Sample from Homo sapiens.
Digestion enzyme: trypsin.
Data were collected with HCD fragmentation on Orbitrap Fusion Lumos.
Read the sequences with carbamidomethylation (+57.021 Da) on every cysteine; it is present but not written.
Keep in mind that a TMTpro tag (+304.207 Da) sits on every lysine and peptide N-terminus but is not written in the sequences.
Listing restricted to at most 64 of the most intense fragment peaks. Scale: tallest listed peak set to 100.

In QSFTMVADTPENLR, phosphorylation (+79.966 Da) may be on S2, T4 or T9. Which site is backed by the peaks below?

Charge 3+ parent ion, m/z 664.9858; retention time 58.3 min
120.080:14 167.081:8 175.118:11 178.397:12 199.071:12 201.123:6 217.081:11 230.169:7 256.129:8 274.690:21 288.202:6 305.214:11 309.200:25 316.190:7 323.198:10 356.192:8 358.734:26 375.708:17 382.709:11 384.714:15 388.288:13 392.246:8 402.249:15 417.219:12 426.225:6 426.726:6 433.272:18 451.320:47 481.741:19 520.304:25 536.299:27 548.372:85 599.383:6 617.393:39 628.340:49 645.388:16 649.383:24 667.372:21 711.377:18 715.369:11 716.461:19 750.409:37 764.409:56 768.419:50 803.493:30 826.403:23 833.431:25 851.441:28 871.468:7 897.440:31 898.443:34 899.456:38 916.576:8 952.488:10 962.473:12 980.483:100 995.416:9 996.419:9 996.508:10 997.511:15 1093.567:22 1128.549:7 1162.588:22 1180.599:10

The site that agrees with b4 at 768.419, b5 at 899.456 and y8 at 995.416 is T9 and not T4. Judged by b2 at 520.304, b4 at 768.419 and b5 at 899.456, the fit is to T9 and not to S2. The position is T9, as in QSFTMVADT[+79.9663]PENLR.

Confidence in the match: 99%
Fragment assignments: 120.080 is immonium F, 175.118 is y1, 288.202 is y2, 305.214 is cleaved tag, 356.192 is y6-H3PO4²⁺, 402.249 is y3, 433.272 is b1, 520.304 is b2, 628.340 is y5, 667.372 is b3, 711.377 is y6-H3PO4, 750.409 is b4-H2O, 768.419 is b4, 826.403 is y7-H3PO4, 871.468 is a5, 897.440 is y8-H3PO4, 898.443 is y8-H3PO4+i, 899.456 is b5, 995.416 is y8, 996.419 is y8+i, 996.508 is y9-H3PO4